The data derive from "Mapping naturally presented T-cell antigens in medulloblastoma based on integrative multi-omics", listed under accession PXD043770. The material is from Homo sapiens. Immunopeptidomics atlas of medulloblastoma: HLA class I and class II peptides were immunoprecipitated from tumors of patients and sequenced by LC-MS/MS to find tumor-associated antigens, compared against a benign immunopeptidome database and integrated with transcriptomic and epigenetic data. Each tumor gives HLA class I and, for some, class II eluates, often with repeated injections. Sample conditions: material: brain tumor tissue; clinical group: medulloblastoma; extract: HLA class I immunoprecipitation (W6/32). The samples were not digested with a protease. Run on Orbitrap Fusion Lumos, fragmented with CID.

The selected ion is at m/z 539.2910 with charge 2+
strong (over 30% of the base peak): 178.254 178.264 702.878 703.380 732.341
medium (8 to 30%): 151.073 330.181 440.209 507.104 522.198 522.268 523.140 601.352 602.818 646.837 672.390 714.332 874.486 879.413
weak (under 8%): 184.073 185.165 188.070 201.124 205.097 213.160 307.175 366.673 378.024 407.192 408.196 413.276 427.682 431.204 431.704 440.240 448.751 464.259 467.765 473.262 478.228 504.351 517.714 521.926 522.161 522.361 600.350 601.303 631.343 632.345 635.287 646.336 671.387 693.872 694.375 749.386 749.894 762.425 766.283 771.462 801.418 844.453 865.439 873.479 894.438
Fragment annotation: 205.10 -> y1 +W, 600.35 -> y5, 671.39 -> y6 +A, 407.19 -> b4, 478.23 -> b5 +A, 703.38 -> b7 +PK, 873.48 -> b9 +AV
Candidate sequences:
- GSYVAPKAVW (90%)
PTMs: none; Monoisotopic mass: 1076.5655 Da; Precursor error: +1.8 ppm; Backbone bonds with an ion: 4 of 9; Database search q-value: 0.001; Source protein: AP-1 complex subunit beta-1 (AP1B1, Q10567); Organism: Homo sapiens; Measured neutral mass: 1076.567 Da; Order not fixed by the main ion series: G1-V4, P6-K7, A8-V9